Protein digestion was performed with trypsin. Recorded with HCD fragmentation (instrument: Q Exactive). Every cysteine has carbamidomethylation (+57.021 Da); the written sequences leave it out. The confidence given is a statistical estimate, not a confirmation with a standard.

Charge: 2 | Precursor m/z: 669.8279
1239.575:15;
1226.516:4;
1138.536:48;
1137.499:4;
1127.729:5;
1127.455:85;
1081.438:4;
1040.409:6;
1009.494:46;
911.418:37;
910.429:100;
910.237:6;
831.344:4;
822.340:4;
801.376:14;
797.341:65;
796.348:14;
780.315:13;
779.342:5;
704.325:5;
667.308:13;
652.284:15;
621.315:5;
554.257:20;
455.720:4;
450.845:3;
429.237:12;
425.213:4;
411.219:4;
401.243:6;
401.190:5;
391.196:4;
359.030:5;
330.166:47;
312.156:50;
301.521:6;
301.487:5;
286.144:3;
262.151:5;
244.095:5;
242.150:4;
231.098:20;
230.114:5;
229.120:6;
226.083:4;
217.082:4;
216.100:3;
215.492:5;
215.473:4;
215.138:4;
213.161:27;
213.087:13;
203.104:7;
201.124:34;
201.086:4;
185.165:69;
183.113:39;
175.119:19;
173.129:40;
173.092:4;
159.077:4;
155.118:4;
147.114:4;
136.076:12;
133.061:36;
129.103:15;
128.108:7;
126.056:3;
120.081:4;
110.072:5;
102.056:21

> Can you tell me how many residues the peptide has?
The peptide has 11 residues.

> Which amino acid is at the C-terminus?
R, arginine.

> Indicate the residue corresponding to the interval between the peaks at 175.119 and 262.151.
Gap of 87.032 observed, consistent with residue mass 87.032 for serine (S).

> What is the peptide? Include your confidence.
VTEVLQDEYSR [0.99]

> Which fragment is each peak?
102.056 -> immonium E, 136.076 -> immonium Y, 173.129 -> a2, 175.119 -> y1, 183.113 -> b2-18, 185.165 -> internal-VL-28, 201.124 -> b2, 203.104 -> internal-TE-28, 213.087 -> internal-TE-18, 213.161 -> internal-VL, 216.100 -> internal-QD-28, 229.120 -> internal-EV, 231.098 -> internal-TE, 242.150 -> internal-LQ, 244.095 -> internal-QD, 262.151 -> y2, 312.156 -> b3-18, 330.166 -> b3, 411.219 -> b4-18, 425.213 -> y3, 429.237 -> b4, 455.720 -> y7^2, 554.257 -> y4, 780.315 -> y6-17, 797.341 -> y6, 910.429 -> y7, 1009.494 -> y8, 1138.536 -> y9, 1239.575 -> y10

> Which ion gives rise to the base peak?
For m/z 910.429, the assignment is y7: the last 7 residues (LQDEYSR), charge 1+.

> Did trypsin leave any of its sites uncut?
No missed cleavages.